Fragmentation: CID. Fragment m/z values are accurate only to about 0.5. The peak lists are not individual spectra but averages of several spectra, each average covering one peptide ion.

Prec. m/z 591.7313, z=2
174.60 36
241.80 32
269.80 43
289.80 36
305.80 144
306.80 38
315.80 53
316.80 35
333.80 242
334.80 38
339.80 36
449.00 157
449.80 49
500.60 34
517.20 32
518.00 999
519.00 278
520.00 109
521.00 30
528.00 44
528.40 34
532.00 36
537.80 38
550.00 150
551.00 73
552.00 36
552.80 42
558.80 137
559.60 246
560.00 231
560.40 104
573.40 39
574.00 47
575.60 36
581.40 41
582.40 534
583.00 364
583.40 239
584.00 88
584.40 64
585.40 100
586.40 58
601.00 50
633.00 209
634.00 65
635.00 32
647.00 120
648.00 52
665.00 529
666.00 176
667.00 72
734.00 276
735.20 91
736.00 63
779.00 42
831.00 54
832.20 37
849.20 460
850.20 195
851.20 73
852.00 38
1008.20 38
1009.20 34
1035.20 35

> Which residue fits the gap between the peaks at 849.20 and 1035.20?
The residue mass of tryptophan (W) is 186.08, which matches the gap of 186.00.

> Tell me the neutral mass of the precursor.
It is 1181.448 Da, since (m/z − 1.00728) × 2 gives that value.

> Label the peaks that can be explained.
m/z 289.80: y2
m/z 518.00: y4
m/z 633.00: y5
m/z 734.00: y6
m/z 849.20: y7
m/z 1035.20: y8
m/z 333.80: b2
m/z 449.00: b3
m/z 550.00: b4
m/z 665.00: b5
m/z 1008.20: b8
m/z 315.80: b2-H2O
m/z 532.00: b4-H2O
m/z 647.00: b5-H2O
m/z 305.80: a2
m/z 582.40: precursor-H2O²⁺
m/z 519.00: y4+i
m/z 551.00: b4+i
m/z 634.00: y5+i
m/z 648.00: b5-H2O+i
m/z 666.00: b5+i
m/z 850.20: y7+i

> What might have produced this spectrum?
{"M[+15.9949]WDTDPMDR": "99%"}